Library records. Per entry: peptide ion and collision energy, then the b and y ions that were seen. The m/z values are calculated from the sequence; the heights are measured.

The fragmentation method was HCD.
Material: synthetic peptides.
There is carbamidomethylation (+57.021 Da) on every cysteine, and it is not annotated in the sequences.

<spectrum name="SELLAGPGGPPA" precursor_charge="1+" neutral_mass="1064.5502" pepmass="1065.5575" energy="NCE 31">
<mz>187.108 217.082 284.160 330.166 341.182 398.203 443.250 495.256 514.287 552.278 571.309 623.315 725.383 736.399 782.404 879.457</mz>
<I>150 80 999 150 110 20 40 549 20 400 40 90 20 30 70 10</I>
<assignment>"y2+" "b2+" "y3+" "b3+" "y4+" "y5+" "b4+" "y6+" "b5+" "y7+" "b6+" "y8+" "b8+" "y9+" "b9+" "b10+"</assignment>
</spectrum>

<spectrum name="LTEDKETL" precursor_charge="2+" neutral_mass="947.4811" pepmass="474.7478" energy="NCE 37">
<mz>132.102 215.139 233.150 294.155 344.182 362.192 459.209 490.287 587.304 605.314 716.346 734.357 817.394 835.404</mz>
<I>783 999 353 157 176 333 98 646 333 705 607 509 294 548</I>
<assignment>"y1+" "b2+" "y2+" "b5++" "b3+" "y3+" "b4+" "y4+" "b5+" "y5+" "b6+" "y6+" "b7+" "y7+"</assignment>
</spectrum>

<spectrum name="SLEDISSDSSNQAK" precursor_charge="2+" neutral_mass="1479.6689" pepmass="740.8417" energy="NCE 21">
<mz>147.113 201.123 218.150 330.166 346.208 445.193 460.251 547.283 558.277 634.315 640.784 645.309 697.326 732.341 749.342 836.374 847.368 923.406 934.400 1036.491 1135.475 1151.517 1263.534 1280.560 1334.571</mz>
<I>50 240 80 130 30 360 50 60 370 120 240 130 20 220 140 330 40 999 20 120 10 190 40 110 20</I>
<assignment>"y1+" "b2+" "y2+" "b3+" "y3+" "b4+" "y4+" "y5+" "b5+" "y6+" "y12++" "b6+" "y13++" "b7+" "y7+" "y8+" "b8+" "y9+" "b9+" "y10+" "b11+" "y11+" "b12+" "y12+" "b13+"</assignment>
</spectrum>

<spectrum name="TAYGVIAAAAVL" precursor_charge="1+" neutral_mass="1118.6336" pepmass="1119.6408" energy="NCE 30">
<mz>393.177 492.245 605.329 676.366 747.404 818.441 889.478</mz>
<I>390 999 420 380 609 789 390</I>
<assignment>"b4+" "b5+" "b6+" "b7+" "b8+" "b9+" "b10+"</assignment>
</spectrum>

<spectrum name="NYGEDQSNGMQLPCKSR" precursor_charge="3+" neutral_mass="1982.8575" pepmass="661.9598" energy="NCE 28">
<mz>175.119 262.151 278.114 324.168 335.135 538.771 595.792 639.308 647.329 703.337 760.413 760.851 825.372 853.883 888.472 1076.534</mz>
<I>40 20 180 30 40 20 40 140 240 80 60 190 130 999 40 30</I>
<assignment>"y1+" "y2+" "b2+" "y5++" "b3+" "y9++" "y10++" "y11++" "y5+" "y12++" "y6+" "y13++" "y14++" "y15++" "y7+" "y9+"</assignment>
</spectrum>

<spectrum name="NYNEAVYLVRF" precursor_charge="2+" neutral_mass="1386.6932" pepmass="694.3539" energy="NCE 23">
<mz>166.086 278.114 322.187 392.156 421.256 521.199 534.340 555.801 592.236 611.814 637.332 691.305 697.403 796.472 854.368 867.509 967.452 996.551 1066.520 1110.594</mz>
<I>30 559 430 130 220 260 300 20 210 320 80 280 999 500 80 599 70 350 110 899</I>
<assignment>"y1+" "b2+" "y2+" "b3+" "y3+" "b4+" "y4+" "y9++" "b5+" "b10++" "y10++" "b6+" "y5+" "y6+" "b7+" "y7+" "b8+" "y8+" "b9+" "y9+"</assignment>
</spectrum>

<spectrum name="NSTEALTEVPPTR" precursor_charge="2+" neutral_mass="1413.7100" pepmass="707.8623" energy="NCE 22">
<mz>175.119 202.082 470.272 503.210 569.341 616.294 799.431 846.384 912.515 945.452 983.552 1112.595</mz>
<I>60 90 999 110 190 110 280 100 170 240 160 110</I>
<assignment>"y1+" "b2+" "y4+" "b5+" "y5+" "b6+" "y7+" "b8+" "y8+" "b9+" "y9+" "y10+"</assignment>
</spectrum>

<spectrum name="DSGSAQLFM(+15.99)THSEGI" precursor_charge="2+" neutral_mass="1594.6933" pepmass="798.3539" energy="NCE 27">
<mz>132.102 189.123 203.066 260.088 347.120 405.198 418.157 525.750 542.257 546.215 589.779 596.259 625.298 643.305 659.299 668.814 697.324 704.296 732.807 790.340 806.368 937.408 953.403 1050.492 1054.451 1178.551 1191.510 1249.588 1278.542 1336.620</mz>
<I>30 100 120 70 260 40 210 20 190 320 80 20 110 240 360 30 70 90 40 450 110 999 20 699 20 300 20 160 20 20</I>
<assignment>"y1+" "y2+" "b2+" "b3+" "b4+" "y4+" "b5+" "y9++" "y5+" "b6+" "y10++" "b11++" "y11++" "y6+" "b7+" "y12++" "y13++" "b13++" "b14++" "y7+" "b8+" "y8+" "b9+" "y9+" "b10+" "y10+" "b11+" "y11+" "b12+" "y12+"</assignment>
</spectrum>